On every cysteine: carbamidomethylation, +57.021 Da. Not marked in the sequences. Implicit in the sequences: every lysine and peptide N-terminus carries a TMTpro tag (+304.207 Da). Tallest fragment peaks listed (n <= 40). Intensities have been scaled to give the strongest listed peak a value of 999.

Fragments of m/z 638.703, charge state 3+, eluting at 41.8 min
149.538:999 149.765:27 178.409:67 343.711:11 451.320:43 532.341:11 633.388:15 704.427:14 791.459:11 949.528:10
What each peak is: 451.32 y1, 532.34 b2, 633.39 b3, 704.43 b4, 791.46 b5, 949.53 b7
Suggested sequence: VQTASSANTLWK (highly likely)
PTMs: only the fixed ones
Molecular formula: C73[13C]14H142N18[15N]4O25
Calculated mass: 1913.0868 Da
Bond coverage: 6 of 11
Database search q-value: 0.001
Taxon: Homo sapiens
Order not shown by the fragments: V1-Q2, S6-A7, N8-W11

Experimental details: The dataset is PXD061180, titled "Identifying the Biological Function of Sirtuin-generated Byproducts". Taxon: Homo sapiens. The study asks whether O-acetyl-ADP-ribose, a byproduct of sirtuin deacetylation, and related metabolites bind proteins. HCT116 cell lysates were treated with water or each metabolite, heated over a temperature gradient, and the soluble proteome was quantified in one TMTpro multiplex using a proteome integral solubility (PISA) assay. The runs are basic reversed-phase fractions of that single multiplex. Conditions of this sample: strain: HCT116; material: cell lysate; extract: soluble fraction after 48-58 °C heat gradient; multiplexed treatments: water control, O-acetyl-ADP-ribose, ADP-ribose, nicotinamide, NAD, AMP (1 mM each). Protease used: trypsin. Setup: Orbitrap Fusion Lumos, HCD.